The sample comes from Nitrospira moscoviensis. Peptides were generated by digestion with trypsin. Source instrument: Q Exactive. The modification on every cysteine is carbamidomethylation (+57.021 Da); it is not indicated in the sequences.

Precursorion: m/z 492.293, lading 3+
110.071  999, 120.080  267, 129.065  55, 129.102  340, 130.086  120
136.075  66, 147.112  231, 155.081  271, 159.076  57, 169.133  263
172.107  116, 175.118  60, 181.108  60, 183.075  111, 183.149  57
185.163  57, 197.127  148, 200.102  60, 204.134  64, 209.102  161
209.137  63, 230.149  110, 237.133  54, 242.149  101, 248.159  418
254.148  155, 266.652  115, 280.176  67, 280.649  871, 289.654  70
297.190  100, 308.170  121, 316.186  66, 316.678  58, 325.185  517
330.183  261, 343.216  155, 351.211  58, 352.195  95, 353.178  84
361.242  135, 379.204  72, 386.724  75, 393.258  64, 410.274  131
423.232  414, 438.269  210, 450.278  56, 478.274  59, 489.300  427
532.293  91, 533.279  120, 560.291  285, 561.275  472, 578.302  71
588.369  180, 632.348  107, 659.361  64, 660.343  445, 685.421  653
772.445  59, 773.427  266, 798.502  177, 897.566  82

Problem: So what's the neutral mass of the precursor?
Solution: Evaluating 3 × (m/z − 1.00728) gives 1473.857 Da.

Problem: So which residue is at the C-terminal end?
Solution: Lysine, i.e. K.

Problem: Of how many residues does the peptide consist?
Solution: 15 amino acid residues.

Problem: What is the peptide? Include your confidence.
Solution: QAGLAHVLPVGAITK, almost certain

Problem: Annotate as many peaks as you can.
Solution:
| m/z | ion |
|---|---|
| 147.112 | y(1) +K |
| 248.159 | y(2) +T |
| 361.242 | y(3) +I |
| 489.300 | y(5) +GA |
| 588.369 | y(6) +V |
| 685.421 | y(7) +P |
| 343.216 | y(7) 2+ |
| 798.502 | y(8) +L |
| 897.566 | y(9) +V |
| 200.102 | b(2) +QA |
| 578.302 | b(6) |
| 289.654 | b(6) 2+ |
| 129.102 | y(1)-H2O |
| 130.086 | y(1)-NH3 |
| 230.149 | y(2)-H2O |
| 183.075 | b(2)-NH3 |
| 352.195 | b(4)-H2O |
| 353.178 | b(4)-NH3 |
| 423.232 | b(5)-H2O |
| 560.291 | b(6)-H2O |
| 561.275 | b(6)-NH3 |
| 280.649 | b(6)-H2O 2+ |
| 659.361 | b(7)-H2O |
| 660.343 | b(7)-NH3 |
| 330.183 | b(7)-H2O 2+ |
| 772.445 | b(8)-H2O |
| 773.427 | b(8)-NH3 |
| 386.724 | b(8)-H2O 2+ |
| 172.107 | a(2) |
| 129.065 | int. AG |
| 169.133 | int. PV-CO |
| 181.108 | int. AH-CO |
| 197.127 | int. PV |
| 209.102 | int. AH |
| 209.137 | int. HV-CO |
| 237.133 | int. HV |
| 242.149 | int. AGL |
| 254.148 | int. PVG |
| 308.170 | int. AHV |
| 325.185 | int. PVGA |
| 379.204 | int. GLAH |
| 438.269 | int. PVGAI |
| 110.071 | immonium H |

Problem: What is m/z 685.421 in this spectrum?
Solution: The signal at m/z 685.421 corresponds to y(7), namely the last 7 residues (PVGAITK), charge 1+.

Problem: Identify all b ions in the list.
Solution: b2 and b6.

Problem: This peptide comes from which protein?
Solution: Dihydroorotase (pyrC, A0A0K2GFT9), residues 114 to 128.

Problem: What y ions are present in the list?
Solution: y1, y2, y3, y5, y6, y7, y8 and y9.